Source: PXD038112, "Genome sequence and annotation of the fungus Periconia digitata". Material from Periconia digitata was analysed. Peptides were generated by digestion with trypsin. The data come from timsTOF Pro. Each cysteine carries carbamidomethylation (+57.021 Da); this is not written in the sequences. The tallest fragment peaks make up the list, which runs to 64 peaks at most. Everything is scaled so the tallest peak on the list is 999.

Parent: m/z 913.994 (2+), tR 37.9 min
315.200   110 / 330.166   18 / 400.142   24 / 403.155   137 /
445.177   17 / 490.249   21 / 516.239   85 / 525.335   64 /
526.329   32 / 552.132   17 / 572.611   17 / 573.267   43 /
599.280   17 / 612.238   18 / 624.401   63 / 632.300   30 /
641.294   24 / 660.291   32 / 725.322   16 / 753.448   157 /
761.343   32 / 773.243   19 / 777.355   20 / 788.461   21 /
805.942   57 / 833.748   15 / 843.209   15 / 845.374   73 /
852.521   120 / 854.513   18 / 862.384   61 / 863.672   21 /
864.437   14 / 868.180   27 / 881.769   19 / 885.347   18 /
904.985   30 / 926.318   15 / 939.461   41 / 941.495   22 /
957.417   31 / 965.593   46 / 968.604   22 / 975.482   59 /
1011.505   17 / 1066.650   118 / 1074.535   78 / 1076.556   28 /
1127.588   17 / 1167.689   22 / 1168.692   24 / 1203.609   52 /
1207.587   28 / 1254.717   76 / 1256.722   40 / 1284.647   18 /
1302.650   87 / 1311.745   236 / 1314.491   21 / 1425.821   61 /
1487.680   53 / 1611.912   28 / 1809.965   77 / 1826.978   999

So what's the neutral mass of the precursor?
In daltons, 1825.973, from (m/z − 1.00728) × 2.

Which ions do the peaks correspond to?
315.200 (y_3 +PAK) | 525.335 (y_5 +PL) | 624.401 (y_6 +V) | 753.448 (y_7 +E) | 852.521 (y_8 +V) | 965.593 (y_9 +L) | 1066.650 (y_10 +T) | 1167.689 (y_11 +T) | 1254.717 (y_12 +S) | 1311.745 (y_13 +G) | 805.942 (y_15^2 +WI) | 403.155 (b_3 +TDW) | 516.239 (b_4 +I) | 573.267 (b_5 +G) | 660.291 (b_6 +S) | 761.343 (b_7 +T) | 862.384 (b_8 +T) | 975.482 (b_9 +L) | 1074.535 (b_10 +V) | 1302.650 (b_12 +EV) | 1284.647 (b_12-H2O) | 632.300 (a_6) | 904.985 (precursor-H2O^2) | 1826.978 (precursor) | 1168.692 (y_11 13C)

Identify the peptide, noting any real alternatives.
TDWIGSTTLVEVPLPAK (confident, 99%)

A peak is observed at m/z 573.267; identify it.
The ion at m/z 573.267 is b_5, corresponding to the first 5 residues (TDWIG), charge 1+.

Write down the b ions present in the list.
b3, b4, b5, b6, b7, b8, b9, b10 and b12.

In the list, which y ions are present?
y3, y5, y6, y7, y8, y9, y10, y11, y12, y13 and y15.

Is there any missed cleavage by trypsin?
None present.